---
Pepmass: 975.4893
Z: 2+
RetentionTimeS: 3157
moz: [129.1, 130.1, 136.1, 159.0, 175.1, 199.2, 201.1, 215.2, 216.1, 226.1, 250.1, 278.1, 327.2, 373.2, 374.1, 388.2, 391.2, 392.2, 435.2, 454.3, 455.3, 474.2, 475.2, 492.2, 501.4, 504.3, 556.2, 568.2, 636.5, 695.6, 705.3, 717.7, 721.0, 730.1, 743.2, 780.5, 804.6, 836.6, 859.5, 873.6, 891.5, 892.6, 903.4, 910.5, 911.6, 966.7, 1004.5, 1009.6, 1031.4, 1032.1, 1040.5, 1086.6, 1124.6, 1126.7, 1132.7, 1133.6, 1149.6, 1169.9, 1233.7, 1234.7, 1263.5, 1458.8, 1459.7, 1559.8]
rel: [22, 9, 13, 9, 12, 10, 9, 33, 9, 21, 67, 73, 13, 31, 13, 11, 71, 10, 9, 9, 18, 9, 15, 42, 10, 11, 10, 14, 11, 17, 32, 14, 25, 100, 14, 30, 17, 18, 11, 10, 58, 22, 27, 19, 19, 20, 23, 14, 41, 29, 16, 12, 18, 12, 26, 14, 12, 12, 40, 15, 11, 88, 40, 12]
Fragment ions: y1 = 175.1, y3 = 373.2, y4 = 504.3, y6 = 705.3, y7 = 804.6, y8 = 891.5, y9 = 1004.5, y10 = 1132.7, y11 = 1233.7, y13 = 1458.8, y13^2 = 730.1, y14 = 1559.8, y14^2 = 780.5, b2 = 278.1, b3 = 391.2, b4 = 492.2, y13-H2O^2 = 721.0, b4-H2O = 474.2, b4-NH3 = 475.2, a2 = 250.1, parent-H2O^2 = 966.7, imm Y = 136.1, b3 isotope = 392.2, y8 isotope = 892.6, y10 isotope = 1133.6, y11 isotope = 1234.7, y13 isotope = 1459.7
Candidate: NYITPQTQISVSNMPTR (99%)
PTMs: none; Elemental formula: C83H136N24O28S; Share of listed intensity explained: 62%; Backbone bonds with an ion: 12 of 16; Protein match: Retroelement silencing factor 1 (Resf1, Q5DTW7); Neutral mass: 1948.964 Da; Order not fixed by the main ion series: N1-Y2, P5-Q6, S12-N13, P15-T16

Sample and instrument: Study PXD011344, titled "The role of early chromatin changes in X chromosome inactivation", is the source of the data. Sample source (organism): Mus musculus. The sample: strain: TX1072 female embryonic stem cell line or derived clone; material: embryonic stem cell nuclear extract; extract: anti-FLAG immunoprecipitation, on-bead digest. Cleaved with trypsin. Data were collected with HCD fragmentation on Orbitrap Fusion. Fragment masses are of low resolution, good to about 0.5 m/z.